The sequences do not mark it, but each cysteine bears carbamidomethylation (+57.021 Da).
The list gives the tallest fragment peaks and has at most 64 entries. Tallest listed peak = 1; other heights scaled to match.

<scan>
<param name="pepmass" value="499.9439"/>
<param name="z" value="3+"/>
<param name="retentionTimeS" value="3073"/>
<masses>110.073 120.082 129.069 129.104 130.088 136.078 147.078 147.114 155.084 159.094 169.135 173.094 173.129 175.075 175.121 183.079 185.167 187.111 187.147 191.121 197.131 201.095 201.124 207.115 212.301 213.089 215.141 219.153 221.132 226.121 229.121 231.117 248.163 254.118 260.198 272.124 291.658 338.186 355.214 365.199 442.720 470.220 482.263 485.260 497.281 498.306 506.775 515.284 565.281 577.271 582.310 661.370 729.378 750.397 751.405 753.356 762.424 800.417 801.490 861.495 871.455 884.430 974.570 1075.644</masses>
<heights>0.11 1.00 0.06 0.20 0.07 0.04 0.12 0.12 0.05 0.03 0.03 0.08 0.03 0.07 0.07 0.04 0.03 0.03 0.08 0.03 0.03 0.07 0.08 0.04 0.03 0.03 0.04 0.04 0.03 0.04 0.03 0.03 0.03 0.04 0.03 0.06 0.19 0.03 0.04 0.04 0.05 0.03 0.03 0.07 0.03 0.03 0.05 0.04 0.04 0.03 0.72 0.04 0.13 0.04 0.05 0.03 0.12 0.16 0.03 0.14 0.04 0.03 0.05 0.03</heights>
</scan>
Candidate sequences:
1. SSFTTIVTYHLTK (99%)
Chemical formula: C69H108N16O21 | Monoisotopic mass: 1496.7875 Da | Error: +14.9 ppm | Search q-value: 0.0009 | Protein: Dolichyl-diphosphooligosaccharide--protein glycosyltransferase subunit STT3A (STT3A, P46977) | Position in protein: 124-136 | Species: Homo sapiens | Termini: one end was not made by the enzyme | Stretches of unproven order: F3-T4, H10-L11
Identified fragments: 147.11 y1 | 248.16 y2 | 498.31 y4 | 661.37 y5 | 762.42 y6 | 861.50 y7 | 974.57 y8 | 1075.64 y9 | 175.08 b2 | 129.10 y1-H2O | 130.09 y1-NH3 | 147.08 a2 | 110.07 immonium H | 120.08 immonium F | 136.08 immonium Y

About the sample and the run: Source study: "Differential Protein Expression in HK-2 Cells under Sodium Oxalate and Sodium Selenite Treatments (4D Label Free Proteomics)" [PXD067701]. The sample was prepared from Homo sapiens. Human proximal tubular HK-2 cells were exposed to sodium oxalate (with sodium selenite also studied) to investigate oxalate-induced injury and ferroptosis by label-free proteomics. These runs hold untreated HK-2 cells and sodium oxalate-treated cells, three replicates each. The sample: strain: HK-2; material: cells; treatment: sodium oxalate. The peptides come from proteins digested with trypsin. Data were collected with HCD fragmentation on Q Exactive.